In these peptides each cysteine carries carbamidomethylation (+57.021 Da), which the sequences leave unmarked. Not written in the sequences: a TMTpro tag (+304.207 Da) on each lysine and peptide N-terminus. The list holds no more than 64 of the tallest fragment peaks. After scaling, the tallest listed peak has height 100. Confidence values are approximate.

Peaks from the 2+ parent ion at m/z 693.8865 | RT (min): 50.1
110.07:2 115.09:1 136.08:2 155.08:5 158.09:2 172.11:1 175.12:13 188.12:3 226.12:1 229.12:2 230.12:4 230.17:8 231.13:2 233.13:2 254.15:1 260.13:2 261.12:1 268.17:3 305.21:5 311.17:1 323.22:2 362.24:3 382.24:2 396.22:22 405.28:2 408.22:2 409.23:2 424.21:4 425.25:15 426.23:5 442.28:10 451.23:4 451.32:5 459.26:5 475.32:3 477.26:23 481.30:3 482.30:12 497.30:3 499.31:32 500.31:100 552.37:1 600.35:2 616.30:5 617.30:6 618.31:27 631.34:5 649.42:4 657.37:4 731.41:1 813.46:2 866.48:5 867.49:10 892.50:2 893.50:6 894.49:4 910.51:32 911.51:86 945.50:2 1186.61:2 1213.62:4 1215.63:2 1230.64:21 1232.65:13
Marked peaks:
* 175.12 = y1+ +R
* 442.28 = y4+ +PGL
* 600.35 = y6+ +GT
* 657.37 = y7+ +G
* 813.46 = y9+ +GV
* 910.51 = y10+ +P
* 362.24 = b1+ +G
* 477.26 = b2+ +D
* 631.34 = b4+ +PG
* 945.50 = b8+
* 158.09 = y1-NH3+
* 425.25 = y4-NH3+
* 892.50 = y10-H2O+
* 459.26 = b2-H2O+
* 254.15 = internal PGV
* 268.17 = internal PGL
* 311.17 = internal PGVG
* 305.21 = intact tag
Call: GDPGVGGTPGLR (prob. 99%)
PTMs: only the fixed ones | Calculated monoisotopic mass: 1385.7588 Da | Precursor mass error: -0.2 ppm | Bond coverage: 8 of 11 | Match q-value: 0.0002 | From protein: Collagen alpha-1(X) chain (Col10a1, Q05306) | Location: 410-421 | Species: Mus musculus | Observed mass: 1385.758 Da | Order taken from the database: G7-T8, P9-L11

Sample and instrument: The sample comes from Mus musculus. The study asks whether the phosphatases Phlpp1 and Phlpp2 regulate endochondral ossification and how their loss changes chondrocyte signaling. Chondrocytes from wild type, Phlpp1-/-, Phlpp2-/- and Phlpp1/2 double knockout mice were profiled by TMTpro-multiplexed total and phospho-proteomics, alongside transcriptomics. Sample conditions: material: chondrocytes; extract: total protein (unenriched); fraction: 07. The protease here was trypsin. Mass spectrometer: Orbitrap Fusion Lumos.